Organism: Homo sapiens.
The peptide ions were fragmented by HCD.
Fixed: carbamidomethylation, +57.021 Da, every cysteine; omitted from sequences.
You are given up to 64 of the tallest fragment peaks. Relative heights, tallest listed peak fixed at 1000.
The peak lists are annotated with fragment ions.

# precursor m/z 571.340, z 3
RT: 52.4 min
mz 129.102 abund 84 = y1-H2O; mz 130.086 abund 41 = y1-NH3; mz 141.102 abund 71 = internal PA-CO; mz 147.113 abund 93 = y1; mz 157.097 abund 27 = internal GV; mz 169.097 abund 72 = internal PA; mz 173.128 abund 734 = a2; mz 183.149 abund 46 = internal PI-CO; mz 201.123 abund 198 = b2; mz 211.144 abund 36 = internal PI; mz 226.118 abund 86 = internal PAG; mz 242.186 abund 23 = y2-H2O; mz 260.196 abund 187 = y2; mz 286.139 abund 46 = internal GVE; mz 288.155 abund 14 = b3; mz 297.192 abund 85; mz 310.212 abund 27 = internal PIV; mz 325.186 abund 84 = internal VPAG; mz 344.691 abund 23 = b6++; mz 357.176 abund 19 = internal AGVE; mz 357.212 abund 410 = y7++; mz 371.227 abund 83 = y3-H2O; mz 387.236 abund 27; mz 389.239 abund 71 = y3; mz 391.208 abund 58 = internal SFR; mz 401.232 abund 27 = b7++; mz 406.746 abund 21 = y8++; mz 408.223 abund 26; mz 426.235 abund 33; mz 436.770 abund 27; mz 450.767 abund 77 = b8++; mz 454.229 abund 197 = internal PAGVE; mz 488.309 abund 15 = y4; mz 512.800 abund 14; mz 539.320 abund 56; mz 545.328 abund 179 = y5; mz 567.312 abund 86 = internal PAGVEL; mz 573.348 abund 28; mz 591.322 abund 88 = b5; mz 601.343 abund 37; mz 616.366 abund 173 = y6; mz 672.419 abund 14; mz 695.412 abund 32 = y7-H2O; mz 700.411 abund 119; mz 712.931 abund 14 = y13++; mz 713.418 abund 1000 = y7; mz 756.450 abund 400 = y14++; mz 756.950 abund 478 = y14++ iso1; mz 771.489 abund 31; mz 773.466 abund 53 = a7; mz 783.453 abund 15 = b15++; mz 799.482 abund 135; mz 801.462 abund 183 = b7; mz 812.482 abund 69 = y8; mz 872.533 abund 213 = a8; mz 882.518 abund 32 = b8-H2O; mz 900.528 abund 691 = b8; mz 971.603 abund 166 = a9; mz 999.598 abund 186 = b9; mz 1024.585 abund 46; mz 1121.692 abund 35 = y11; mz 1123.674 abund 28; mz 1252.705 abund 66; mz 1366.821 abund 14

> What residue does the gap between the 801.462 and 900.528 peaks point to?
The peaks are 99.066 apart, matching valine (V) with residue mass 99.068.

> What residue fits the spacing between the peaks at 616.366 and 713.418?
Difference 97.052, in line with proline (P) (residue mass 97.053).

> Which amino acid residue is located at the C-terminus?
Lysine, K.

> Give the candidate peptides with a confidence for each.
SLSFRPIVVPAGVELK
Conf.: very high

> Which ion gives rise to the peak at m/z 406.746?
The signal at m/z 406.746 corresponds to y8++, namely the last 8 residues (VPAGVELK), charge 2+.

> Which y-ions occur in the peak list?
y1, y2, y3, y4, y5, y6, y7, y8, y11, y13 and y14.

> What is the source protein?
NAD kinase (NADK, O95544), residues 352 to 367.

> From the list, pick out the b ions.
b2, b3, b5, b6, b7, b8, b9 and b15.